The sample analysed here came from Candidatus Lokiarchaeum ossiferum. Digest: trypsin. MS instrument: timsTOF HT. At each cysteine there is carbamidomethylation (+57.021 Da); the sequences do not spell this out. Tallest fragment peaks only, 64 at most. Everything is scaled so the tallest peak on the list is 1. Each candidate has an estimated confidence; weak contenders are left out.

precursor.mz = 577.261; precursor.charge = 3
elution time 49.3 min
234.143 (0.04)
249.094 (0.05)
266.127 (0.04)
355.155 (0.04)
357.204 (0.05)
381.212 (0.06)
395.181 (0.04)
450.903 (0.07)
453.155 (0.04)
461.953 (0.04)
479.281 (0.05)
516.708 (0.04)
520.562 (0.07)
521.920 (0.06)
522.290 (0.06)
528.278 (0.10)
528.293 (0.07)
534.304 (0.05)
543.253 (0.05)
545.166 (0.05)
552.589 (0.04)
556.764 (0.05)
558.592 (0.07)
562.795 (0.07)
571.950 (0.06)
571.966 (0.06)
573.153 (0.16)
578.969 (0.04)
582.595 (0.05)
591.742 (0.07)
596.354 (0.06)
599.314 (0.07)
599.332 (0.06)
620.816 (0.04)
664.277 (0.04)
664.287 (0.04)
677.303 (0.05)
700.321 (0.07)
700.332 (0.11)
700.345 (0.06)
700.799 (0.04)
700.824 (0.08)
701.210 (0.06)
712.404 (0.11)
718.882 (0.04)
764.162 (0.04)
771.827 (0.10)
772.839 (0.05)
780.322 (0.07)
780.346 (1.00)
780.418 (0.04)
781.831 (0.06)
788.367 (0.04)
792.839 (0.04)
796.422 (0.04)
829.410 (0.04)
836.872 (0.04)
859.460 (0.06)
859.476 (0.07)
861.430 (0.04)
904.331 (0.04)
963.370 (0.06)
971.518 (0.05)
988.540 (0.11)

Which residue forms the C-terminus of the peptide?
Lysine, symbol K.

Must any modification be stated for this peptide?
No, there is none to report.

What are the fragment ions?
234.143 -> y2, 381.212 -> y3, 520.562 -> y12^3, 528.278 -> y4, 562.795 -> y9^2, 573.153 -> int CCDH, 599.314 -> y5, 700.332 -> y11^2, 712.404 -> y6, 771.827 -> y12-NH3^2, 780.346 -> y12^2, 836.872 -> y13^2, 859.476 -> y7

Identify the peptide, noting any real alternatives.
GICCDHQFIAFFSK (0.99)